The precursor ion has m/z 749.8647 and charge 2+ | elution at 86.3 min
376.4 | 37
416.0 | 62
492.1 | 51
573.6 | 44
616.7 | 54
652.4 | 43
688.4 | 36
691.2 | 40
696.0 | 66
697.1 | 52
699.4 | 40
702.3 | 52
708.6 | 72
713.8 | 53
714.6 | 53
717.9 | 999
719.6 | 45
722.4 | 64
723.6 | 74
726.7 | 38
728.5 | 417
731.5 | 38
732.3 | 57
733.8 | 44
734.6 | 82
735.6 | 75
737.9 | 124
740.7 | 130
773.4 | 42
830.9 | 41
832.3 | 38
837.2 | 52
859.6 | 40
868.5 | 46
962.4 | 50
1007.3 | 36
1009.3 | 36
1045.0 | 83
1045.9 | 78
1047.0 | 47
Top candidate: (tmt)-FDMLM(ox)SPEGAR 35% or (tmt)-FDM(ox)LMSPEGAR 25%
Positional isomers that this scan does not fully resolve.
Ions assigned under the best match: 492.1 (b2 +(tmt)-FD), 740.7 (p-H2O^2)

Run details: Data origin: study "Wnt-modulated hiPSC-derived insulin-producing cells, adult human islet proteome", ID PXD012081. The biological material was derived from Homo sapiens. Sample details: run type: fraction series; material: hiPSC-derived pancreatic endocrine cells and adult pancreatic islets (mixed in TMT pool); extract: basic pH reversed-phase peptide fraction. The digesting enzyme was trypsin. Acquisition details: instrument Orbitrap Fusion, fragmentation CID. Fragment tolerance: 0.5 m/z.